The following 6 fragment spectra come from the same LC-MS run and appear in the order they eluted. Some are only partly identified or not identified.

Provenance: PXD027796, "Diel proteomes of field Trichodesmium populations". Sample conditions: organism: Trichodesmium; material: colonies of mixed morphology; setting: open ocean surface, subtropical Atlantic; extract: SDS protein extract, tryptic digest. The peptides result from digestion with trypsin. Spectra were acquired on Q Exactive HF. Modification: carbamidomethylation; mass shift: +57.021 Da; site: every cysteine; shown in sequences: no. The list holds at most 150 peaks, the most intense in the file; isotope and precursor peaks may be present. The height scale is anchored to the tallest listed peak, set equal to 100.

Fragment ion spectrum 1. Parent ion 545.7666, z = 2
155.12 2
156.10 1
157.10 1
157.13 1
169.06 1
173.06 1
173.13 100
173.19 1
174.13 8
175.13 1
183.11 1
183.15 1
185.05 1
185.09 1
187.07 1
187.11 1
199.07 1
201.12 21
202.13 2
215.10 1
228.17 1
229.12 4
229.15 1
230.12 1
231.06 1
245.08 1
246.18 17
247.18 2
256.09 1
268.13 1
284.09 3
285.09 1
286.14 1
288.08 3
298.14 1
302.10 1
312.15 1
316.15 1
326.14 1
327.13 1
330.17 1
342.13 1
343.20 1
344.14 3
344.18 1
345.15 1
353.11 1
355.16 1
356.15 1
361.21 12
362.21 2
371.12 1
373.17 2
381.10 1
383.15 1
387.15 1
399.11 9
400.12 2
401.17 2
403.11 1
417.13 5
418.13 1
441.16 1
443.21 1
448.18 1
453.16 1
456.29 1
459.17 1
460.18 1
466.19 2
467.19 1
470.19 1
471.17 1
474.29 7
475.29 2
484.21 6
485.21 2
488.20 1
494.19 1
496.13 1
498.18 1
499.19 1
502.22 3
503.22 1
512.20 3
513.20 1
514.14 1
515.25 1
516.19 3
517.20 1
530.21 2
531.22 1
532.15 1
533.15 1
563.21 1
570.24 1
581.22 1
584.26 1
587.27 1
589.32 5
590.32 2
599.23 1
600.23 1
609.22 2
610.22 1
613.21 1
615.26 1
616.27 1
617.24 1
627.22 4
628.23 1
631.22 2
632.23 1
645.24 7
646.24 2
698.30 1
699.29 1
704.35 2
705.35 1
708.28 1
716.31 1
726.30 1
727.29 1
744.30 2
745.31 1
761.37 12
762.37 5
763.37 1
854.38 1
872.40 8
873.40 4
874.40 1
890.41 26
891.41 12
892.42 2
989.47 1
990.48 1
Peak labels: 173.13 a2, 890.41 y8, 201.12 b2, 246.18 y2, 891.41 y8 M+1, 361.21 y3, 761.37 y7, 872.40 y8-H2O, 174.13 a2 M+1, 474.29 y4, 484.21 b5-H2O, 762.37 y7 M+1, 417.13 internal EGDD, 589.32 y5, 873.40 y8-H2O M+1, 229.12 internal VE, 344.14 internal DDI, 284.09 internal EGD-H2O, 288.08 internal GDD, 892.42 y8 M+2, 202.13 b2 M+1, 362.21 y3 M+1, 401.17 internal VEGD, 247.18 y2 M+1, 475.29 y4 M+1, 485.21 b5-H2O M+1, 704.35 y6, 590.32 y5 M+1, 459.17 internal DDID, 228.17 y2-H2O, 183.11 b2-H2O, 187.11 internal DV-CO, 215.10 internal DV, 302.10 internal EGD, 418.13 internal EGDD M+1, 599.23 b6-H2O, 617.24 b6, 330.17 b3, 443.21 internal DIDV, 343.20 y3-H2O, 763.37 y7 M+2, 169.06 internal EG-H2O, 231.06 internal DD, 173.06 internal GD, 874.40 y8-H2O M+2, 345.15 internal DDI M+1, 705.35 y6 M+1, 175.13 a2 M+2, 344.18 y3-NH3, 229.15 y2-NH3, 285.09 internal EGD-H2O M+1, 460.18 internal DDID M+1, 312.15 b3-H2O, 187.07 internal EG, 456.29 y4-H2O, 230.12 internal VE M+1, 268.13 internal VEG-H2O, 286.14 internal VEG
Best hit: TVEGDDIDVK
ID confidence: confident, 99%

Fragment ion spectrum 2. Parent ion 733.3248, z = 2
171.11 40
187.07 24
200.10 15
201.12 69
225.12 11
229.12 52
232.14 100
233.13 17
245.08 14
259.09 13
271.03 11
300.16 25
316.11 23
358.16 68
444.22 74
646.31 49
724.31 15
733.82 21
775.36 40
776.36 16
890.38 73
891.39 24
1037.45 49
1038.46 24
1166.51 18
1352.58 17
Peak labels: 232.14 y2, 444.22 y4, 890.38 y8, 646.31 y6, 1037.45 y9, 171.11 b2, 775.36 y7, 300.16 b3, 1038.46 y9 M+1, 891.39 y8 M+1, 187.07 internal GE, 316.11 internal GEE, 776.36 y7 M+1, 724.31 p-H2O++, 245.08 internal DE, 259.09 internal EE
Best hit: LGEEFDETTPDGR
ID confidence: confident, 99%

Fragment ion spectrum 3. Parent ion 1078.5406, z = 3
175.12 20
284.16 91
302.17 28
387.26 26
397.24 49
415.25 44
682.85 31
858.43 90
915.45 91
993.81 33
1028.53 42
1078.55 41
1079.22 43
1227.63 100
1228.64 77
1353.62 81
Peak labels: 1227.63 y13, 915.45 y9, 284.16 b3-H2O, 858.43 y8, 1353.62 y27++, 1228.64 y13 M+1, 397.24 b4-H2O, 415.25 b4, 1028.53 y10, 682.85 y14++, 302.17 b3, 387.26 a4, 175.12 y1
Best hit: VTTIIGYGSPNKADTHDVHGAALGPDEVAATR
ID confidence: tentative, 45%
Other candidates: VTTLIGYGSPNKADTHDVHGAALGPDEVAATR (tentative, 45%)
Mass alone cannot separate the I and L versions.

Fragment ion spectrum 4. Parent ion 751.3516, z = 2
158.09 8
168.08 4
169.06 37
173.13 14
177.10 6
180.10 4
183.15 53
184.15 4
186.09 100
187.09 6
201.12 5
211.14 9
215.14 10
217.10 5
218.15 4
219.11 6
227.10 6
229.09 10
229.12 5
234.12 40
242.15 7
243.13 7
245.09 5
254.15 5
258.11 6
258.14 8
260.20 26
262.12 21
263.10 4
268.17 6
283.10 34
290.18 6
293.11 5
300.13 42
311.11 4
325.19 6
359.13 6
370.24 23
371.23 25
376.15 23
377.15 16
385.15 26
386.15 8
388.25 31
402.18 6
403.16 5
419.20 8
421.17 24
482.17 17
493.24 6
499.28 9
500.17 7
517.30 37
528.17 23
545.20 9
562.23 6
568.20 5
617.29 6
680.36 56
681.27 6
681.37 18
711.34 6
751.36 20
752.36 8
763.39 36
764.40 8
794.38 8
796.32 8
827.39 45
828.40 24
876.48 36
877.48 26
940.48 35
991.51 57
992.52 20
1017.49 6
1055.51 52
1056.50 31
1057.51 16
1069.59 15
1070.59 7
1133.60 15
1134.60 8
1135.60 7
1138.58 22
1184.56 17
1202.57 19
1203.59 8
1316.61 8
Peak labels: 186.09 b2, 991.51 y8-CH4SO, 680.36 y5, 1055.51 y8, 827.39 y6, 300.13 b3, 234.12 internal NF-CO, 517.30 y4, 169.06 b2-NH3, 876.48 y7-CH4SO, 940.48 y7, 283.10 b3-NH3, 388.25 y3, 1056.50 y8 M+1, 260.20 y2, 877.48 y7-CH4SO M+1, 371.23 y3-NH3, 421.17 internal YEQ, 828.40 y6 M+1, 376.15 internal DLM[+15.9949], 370.24 y3-H2O, 1138.58 y9-CH4SO, 262.12 internal NF, 992.52 y8-CH4SO M+1, 1202.57 y9, 1184.56 y9-H2O, 377.15 internal NFD, 1057.51 y8 M+2, 229.09 internal NN, 499.28 y4-H2O, 545.20 b5-NH3, 1316.61 y10, 158.09 a2, 242.15 internal QI, 187.09 b2 M+1, 258.11 internal EQ, 562.23 b5, 568.20 internal M[+15.9949]YEQ, 229.12 internal DL, 201.12 internal DL-CO, 293.11 internal YE, 311.11 internal M[+15.9949]Y, 263.10 internal FD, 168.08 b2-H2O
Best hit: ANNFDLM[+15.9949]YEQIK
ID confidence: confident, 99%

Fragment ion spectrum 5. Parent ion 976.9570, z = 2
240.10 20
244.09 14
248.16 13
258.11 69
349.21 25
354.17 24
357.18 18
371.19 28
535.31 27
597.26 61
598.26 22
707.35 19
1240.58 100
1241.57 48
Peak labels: 1240.58 y11, 258.11 b2, 597.26 b5-NH3, 371.19 b3, 535.31 y5, 349.21 y3, 354.17 b3-NH3, 598.26 b5-NH3 M+1, 240.10 b2-H2O, 707.35 y7, 357.18 internal LQD, 244.09 internal QD, 248.16 y2
Best hit: QELQDVFQEEGDSVTTK
ID confidence: fairly confident, 90%

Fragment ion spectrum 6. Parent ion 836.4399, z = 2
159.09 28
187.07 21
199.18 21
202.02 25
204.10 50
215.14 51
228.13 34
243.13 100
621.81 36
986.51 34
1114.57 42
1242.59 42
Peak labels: 243.13 b2, 215.14 a2, 204.10 y2, 1114.57 b10, 1242.59 b11, 621.81 b11++, 986.51 b9, 228.13 internal VQ, 159.09 imm. W, 187.07 y2-NH3
Best hit: LEGSWADKVQQIINA
ID confidence: fairly confident, 90%